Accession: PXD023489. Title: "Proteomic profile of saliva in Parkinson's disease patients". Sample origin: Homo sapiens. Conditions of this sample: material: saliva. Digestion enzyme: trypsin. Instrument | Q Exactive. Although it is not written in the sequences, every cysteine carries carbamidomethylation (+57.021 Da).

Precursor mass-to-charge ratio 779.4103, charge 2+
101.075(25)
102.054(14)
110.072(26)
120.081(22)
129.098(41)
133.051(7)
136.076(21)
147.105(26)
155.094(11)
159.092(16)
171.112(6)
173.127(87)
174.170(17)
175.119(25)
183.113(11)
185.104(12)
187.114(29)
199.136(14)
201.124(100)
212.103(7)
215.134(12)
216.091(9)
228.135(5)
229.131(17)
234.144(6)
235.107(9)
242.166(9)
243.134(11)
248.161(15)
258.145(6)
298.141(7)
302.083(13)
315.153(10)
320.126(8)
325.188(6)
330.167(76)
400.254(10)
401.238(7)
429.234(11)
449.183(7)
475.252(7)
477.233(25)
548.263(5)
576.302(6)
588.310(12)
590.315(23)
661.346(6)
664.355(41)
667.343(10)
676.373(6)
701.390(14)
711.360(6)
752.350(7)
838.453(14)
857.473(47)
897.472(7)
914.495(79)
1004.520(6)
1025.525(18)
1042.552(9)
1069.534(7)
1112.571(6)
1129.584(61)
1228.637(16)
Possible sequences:
- SLEVSQGPGLLNDTK | 99%
Modifications: none
Theoretical neutral mass: 1556.8046 Da
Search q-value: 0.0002
Organism: Homo sapiens
Order taken from the database: S1-L2, P8-L10, N12-D13, T14-K15
Marked peaks:
- 102.054: imm(E)
- 171.112: internal GL
- 173.127: a2
- 183.113: b2-H2O
- 201.124: b2
- 212.103: internal GPG
- 228.135: internal LN
- 243.134: internal LE
- 248.161: y2
- 325.188: internal GPGL
- 330.167: b3
- 401.238: a4
- 429.234: b4
- 477.233: y4
- 590.315: y5
- 857.473: y8
- 897.472: y9-NH3
- 914.495: y9
- 1025.525: y10-NH3
- 1042.552: y10
- 1129.584: y11